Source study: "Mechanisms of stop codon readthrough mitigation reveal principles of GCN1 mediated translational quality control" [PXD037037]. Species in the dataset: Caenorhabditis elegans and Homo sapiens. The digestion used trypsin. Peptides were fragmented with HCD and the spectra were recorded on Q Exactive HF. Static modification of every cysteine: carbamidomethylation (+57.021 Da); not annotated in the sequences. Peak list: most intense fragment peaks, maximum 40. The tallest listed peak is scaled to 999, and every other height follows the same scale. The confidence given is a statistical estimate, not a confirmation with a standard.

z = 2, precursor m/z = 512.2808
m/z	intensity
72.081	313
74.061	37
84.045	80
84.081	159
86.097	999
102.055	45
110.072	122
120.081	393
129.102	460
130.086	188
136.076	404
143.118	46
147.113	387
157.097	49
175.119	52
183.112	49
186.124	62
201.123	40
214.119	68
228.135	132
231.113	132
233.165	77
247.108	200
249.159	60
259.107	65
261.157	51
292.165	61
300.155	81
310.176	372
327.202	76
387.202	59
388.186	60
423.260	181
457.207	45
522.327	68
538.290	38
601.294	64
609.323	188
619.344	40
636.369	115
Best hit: [Gln->pyro-Glu]-QYLNVLYK, very high, 99%
Backbone bonds with an ion: 5 of 7; Protein: Prolyl carboxy peptidase like protein 5 (pcp-5, P34676); Observed mass: 1022.547 Da
Peak labels:
y_1	147.113
y_2	310.176
y_3	423.260
y_4	522.327
y_5	636.369
b_3	388.186
b_5	601.294
y_1-H2O	129.102
y_1-NH3	130.086
y_2-H2O	292.165
y_5-NH3	619.344
a_1	84.045
a_2	247.108
internal-NV-CO	186.124
internal-NV	214.119
internal-LN	228.135
internal-LNV	327.202
imm(V)	72.081
imm(K-NH3)	84.081
imm(L/I)	86.097
imm(Y)	136.076